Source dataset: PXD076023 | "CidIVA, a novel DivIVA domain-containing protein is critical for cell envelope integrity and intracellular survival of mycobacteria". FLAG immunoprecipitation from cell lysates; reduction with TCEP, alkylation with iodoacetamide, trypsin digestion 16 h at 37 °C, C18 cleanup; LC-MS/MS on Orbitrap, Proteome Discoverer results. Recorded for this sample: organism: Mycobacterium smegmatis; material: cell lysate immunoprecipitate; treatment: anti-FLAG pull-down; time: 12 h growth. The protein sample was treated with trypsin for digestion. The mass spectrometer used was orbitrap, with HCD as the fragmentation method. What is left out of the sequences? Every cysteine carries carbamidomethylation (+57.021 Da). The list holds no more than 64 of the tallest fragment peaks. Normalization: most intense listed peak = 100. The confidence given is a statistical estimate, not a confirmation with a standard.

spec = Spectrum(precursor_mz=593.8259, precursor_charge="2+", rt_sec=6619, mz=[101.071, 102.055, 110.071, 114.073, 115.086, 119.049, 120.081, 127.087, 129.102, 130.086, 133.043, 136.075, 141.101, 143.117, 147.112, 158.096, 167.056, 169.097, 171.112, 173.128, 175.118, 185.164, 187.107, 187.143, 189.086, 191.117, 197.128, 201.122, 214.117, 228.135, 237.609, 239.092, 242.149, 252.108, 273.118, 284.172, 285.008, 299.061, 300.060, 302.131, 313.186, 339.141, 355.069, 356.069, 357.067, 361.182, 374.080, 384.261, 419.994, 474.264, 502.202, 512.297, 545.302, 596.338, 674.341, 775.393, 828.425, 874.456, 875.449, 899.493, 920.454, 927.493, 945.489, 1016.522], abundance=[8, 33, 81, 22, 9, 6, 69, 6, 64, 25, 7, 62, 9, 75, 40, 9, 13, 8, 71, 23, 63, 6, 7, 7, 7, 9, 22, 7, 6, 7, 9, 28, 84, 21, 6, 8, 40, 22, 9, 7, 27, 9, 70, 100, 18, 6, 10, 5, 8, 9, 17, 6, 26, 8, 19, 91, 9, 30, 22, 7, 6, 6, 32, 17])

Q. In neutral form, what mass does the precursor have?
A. M = (m/z − 1.00728) × 2 = 1185.637 Da.

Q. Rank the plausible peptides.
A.
* GLAAVTEALADR, 0.99

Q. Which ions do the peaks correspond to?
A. 102.055 immonium E | 143.117 a(2) | 171.112 b(2) | 175.118 y(1) | 242.149 b(3) | 273.118 y(2)-NH3 | 302.131 TEA internal | 313.186 b(4) | 361.182 y(3) | 474.264 y(4) | 545.302 y(5) | 674.341 y(6) | 775.393 y(7) | 874.456 y(8) | 927.493 y(9)-H2O | 945.489 y(9) | 1016.522 y(10)